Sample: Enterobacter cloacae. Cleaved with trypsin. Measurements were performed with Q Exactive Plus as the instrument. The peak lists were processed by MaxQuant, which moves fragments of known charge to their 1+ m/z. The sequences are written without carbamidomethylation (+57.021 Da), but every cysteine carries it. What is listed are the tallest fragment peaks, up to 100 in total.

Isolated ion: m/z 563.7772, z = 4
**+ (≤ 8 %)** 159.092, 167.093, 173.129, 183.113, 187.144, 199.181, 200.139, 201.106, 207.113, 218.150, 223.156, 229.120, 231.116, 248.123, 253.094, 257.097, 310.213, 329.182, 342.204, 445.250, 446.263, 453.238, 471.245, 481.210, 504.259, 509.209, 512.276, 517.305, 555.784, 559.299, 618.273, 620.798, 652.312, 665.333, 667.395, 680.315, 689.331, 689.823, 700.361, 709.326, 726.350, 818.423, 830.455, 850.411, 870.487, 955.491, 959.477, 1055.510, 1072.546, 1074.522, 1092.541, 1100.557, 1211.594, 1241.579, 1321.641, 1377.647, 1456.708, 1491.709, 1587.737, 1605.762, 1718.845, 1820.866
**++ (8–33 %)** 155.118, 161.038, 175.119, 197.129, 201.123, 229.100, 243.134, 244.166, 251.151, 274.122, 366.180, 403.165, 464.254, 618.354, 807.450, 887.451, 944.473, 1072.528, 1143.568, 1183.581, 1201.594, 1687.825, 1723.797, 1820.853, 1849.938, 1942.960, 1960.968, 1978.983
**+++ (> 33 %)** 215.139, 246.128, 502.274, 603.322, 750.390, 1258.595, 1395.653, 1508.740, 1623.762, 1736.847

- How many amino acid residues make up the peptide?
  20 residues.

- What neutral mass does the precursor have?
  It is 2251.080 Da, since (m/z − 1.00728) × 4 gives that value.

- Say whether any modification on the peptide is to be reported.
  No modification to report.

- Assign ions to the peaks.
  m/z 175.12: y1
m/z 201.12: LD-CO internal
m/z 215.14: LE-CO internal
m/z 223.16: LH-CO internal
m/z 229.12: LD internal
m/z 243.13: LE internal
m/z 246.13: a2
m/z 251.15: LH internal
m/z 253.09: HD internal
m/z 274.12: b2
m/z 342.20: LLD internal
m/z 366.18: DLH internal
m/z 403.17: b3
m/z 445.25: y4
m/z 471.25: ELLD internal
m/z 502.27: y5
m/z 603.32: y6
m/z 620.80: y12-H2O++
m/z 689.33: y13-H2O++
m/z 689.82: y13-NH3++
m/z 726.35: b6-H2O
m/z 750.39: y7
m/z 887.45: y8
m/z 944.47: y9
m/z 1055.51: y10-NH3
m/z 1072.53: y10
m/z 1143.57: y11
m/z 1241.58: y12-NH3
m/z 1258.60: y12
m/z 1377.65: y13-H2O
m/z 1395.65: y13
m/z 1491.71: y14-NH3
m/z 1508.74: y14
m/z 1605.76: y15-H2O
m/z 1623.76: y15
m/z 1718.85: y16-H2O
m/z 1736.85: y16
m/z 1849.94: y17
m/z 1960.97: y18-H2O
m/z 1978.98: y18

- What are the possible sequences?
  CLELLDLHDAQGHFTGAQAR (confidence 0.99)

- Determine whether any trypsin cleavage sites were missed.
  None were missed.

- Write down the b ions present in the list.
  b2 and b3.

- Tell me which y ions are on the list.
  y1, y4, y5, y6, y7, y8, y9, y10, y11, y12, y13, y14, y15, y16, y17 and y18.

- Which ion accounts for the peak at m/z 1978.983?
  m/z 1978.983 represents y18, namely the last 18 residues (ELLDLHDAQGHFTGAQAR), charge 1+.